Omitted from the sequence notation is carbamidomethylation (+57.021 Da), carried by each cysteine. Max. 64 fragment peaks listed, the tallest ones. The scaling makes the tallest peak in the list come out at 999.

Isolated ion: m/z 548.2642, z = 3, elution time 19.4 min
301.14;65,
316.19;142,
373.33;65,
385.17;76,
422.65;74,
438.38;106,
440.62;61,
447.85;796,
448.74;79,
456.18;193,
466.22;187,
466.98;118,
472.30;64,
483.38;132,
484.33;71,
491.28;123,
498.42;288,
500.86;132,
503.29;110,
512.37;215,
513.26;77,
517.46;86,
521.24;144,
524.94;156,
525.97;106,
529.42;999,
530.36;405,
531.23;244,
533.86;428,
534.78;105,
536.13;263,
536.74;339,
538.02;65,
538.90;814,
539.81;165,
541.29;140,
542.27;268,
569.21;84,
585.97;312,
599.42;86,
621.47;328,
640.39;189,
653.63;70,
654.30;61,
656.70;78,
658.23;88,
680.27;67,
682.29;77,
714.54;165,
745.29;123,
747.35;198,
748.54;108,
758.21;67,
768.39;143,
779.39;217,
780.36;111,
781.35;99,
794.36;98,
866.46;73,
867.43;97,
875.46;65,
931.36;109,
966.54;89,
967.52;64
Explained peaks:
529.42  y11++
621.47  y13++
585.97  y12++
542.27  p-H2O+++
456.18  b5-NH3
714.54  y15++
521.24  y5
500.86  y10++
745.29  y7
503.29  y5-H2O
658.23  y6
569.21  b6-NH3
422.65  y8++
758.21  y16++
373.33  y7++
301.14  y3-H2O
472.30  y9++
Assignment: QSGEAIGGVVSHSDGSR - very high
Mods: none | Molecular formula: C65H107N23O27 | Theoretical neutral mass: 1641.7707 Da | Mass error: +0.1 ppm | Share of listed intensity explained: 29% | Bonds covered: 11 of 16 | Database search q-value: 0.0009 | Protein: CREG-like beta-barrel domain-containing protein (CHLRE_10g440700v5, A0A2K3DAH2) | Position in protein: 81-97 | Observed mass: 1641.771 Da | Residues the ladder does not order: G3-E4, S13-R17

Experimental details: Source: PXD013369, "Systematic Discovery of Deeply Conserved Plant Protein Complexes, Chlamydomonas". Species: Chlamydomonas reinhardtii. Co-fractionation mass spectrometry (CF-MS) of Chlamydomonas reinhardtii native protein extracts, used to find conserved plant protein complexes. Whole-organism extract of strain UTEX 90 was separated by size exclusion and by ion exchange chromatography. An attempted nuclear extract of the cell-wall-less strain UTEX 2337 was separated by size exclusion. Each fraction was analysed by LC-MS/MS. The proteins underwent trypsin digestion. Fragmentation by CID. MS2 resolution: low (0.5 m/z tolerance).